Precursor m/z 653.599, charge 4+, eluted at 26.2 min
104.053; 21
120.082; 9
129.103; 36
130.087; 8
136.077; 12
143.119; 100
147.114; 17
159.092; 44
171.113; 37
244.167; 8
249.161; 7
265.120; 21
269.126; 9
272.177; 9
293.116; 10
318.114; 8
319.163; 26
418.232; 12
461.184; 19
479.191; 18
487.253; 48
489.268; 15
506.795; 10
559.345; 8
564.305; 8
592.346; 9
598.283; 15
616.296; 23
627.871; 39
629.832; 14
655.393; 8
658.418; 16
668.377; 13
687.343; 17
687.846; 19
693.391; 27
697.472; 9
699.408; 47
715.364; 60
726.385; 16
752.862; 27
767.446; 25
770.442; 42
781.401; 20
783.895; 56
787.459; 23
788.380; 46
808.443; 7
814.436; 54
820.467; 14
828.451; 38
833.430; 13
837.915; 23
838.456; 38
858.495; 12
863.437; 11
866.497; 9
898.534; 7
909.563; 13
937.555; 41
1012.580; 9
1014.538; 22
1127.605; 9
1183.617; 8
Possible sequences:
- GIVVREPSVVAMDMDNKAPLAVGDK [99%]
Mods: none
Monoisotopic mass: 2610.3509 Da
Share of listed intensity explained: 49%
Source protein: Cell shape-determining protein MreB (mreB, A0A8S0W1K4)
Position in protein: 24-48
Organism: Acididesulfobacillus acetoxydans
Precursor neutral mass: 2610.367 Da
Interpreted peaks: [(147.114, "y1 +K"), (319.163, "y3 +GD"), (418.232, "y4 +V"), (489.268, "y5 +A"), (699.408, "y7 +PL"), (770.442, "y8 +A"), (898.534, "y9 +K"), (1012.580, "y10 +N"), (506.795, "y10^2"), (1127.605, "y11 +D"), (564.305, "y11^2"), (629.832, "y12^2 +M"), (687.343, "y13^2 +D"), (752.862, "y14^2 +M"), (788.380, "y15^2 +A"), (837.915, "y16^2 +V"), (781.401, "y22^3"), (814.436, "y23^3 +V"), (171.113, "b2 +GI"), (937.555, "b9"), (129.103, "y1-18"), (130.087, "y1-17"), (820.467, "b8-18"), (143.119, "a2"), (318.114, "AMD internal"), (104.053, "Imm-M"), (687.846, "y13^2 13C")]
Likely also present: EYWIVEPENK, charge 2, m/z 653.82; its peaks: b2 293.116, b3 479.191, y4 487.253, y5 616.296, y6 715.364, y7 828.451

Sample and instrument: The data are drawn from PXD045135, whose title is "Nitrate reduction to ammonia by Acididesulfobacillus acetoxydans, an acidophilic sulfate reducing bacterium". The material is from Acididesulfobacillus acetoxydans. The digest was prepared with trypsin. Instrument: Orbitrap Exploris 480 (fragmentation by HCD).